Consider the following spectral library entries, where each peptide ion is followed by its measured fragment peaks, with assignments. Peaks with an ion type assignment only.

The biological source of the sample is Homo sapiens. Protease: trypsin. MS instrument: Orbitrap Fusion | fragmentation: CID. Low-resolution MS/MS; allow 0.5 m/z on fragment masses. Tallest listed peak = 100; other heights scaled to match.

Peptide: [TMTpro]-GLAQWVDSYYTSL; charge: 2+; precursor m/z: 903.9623
[483.21 29] = y4,[546.47 19] = b3,[674.45 36] = b4,[848.40 43] = y7,[860.48 31] = b5,[861.57 13] = b5 isotope,[895.01 53] = parent-H2O 2+,[959.62 67] = b6,[960.47 15] = b6 isotope,[1074.66 27] = b7,
[1133.49 28] = y9,[1161.69 35] = b8,[1261.58 11] = y10,[1324.74 100] = b9,[1325.69 28] = b9 isotope,[1487.73 43] = b10,[1488.75 14] = b10 isotope
Estimated confidence: 99%

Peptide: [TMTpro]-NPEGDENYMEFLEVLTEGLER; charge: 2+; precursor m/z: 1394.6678
[419.33 30] = b1,[474.32 18] = y4,[645.41 20] = b3,[704.48 25] = y6,[817.39 100] = y7 or b5,[916.57 34] = y8,[917.58 18] = y8 isotope,[946.45 16] = b6,[1045.56 34] = y9,[1046.58 17] = y9 isotope,
[1060.54 22] = b7,[1061.44 16] = b7 isotope,[1158.70 20] = y10,[1185.86 17] = y20 2+,[1223.60 30] = b8,[1305.77 42] = y11,[1306.77 40] = y11 isotope,[1354.66 24] = b9,[1434.79 19] = y12,[1435.93 21] = y12 isotope,
[1483.67 36] = b10,[1484.65 25] = b10 isotope,[1565.84 29] = y13,[1566.79 25] = y13 isotope,[1630.71 19] = b11,[1631.73 18] = b11 isotope,[1728.87 17] = y14,[1743.77 19] = b12,[1744.80 21] = b12 isotope,[1842.98 16] = y15,
[1843.95 22] = y15 isotope,[1872.84 25] = b13,[1873.86 25] = b13 isotope,[1971.93 57] = y16 or b14
Estimated confidence: 99%

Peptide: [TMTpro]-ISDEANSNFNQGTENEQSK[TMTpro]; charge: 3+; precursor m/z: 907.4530
[451.26 66] = y1,[538.30 67] = y2,[598.94 42] = y8 2+,[641.99 44] = b9 2+,[662.75 30] = y9 2+,[666.42 57] = y3,[720.28 57] = y10 2+,[763.20 68] = b11 2+,[793.48 61] = y11 2+,[795.33 31] = y4,
[894.05 44] = y13 2+,[934.50 37] = b6,[1028.18 89] = b16 2+,[1135.62 100] = b8 or b18 2+,[1196.54 33] = y8,[1282.76 75] = b9,[1283.61 32] = b9 isotope,[1396.70 38] = b10,[1524.75 31] = b11
Estimated confidence: 99%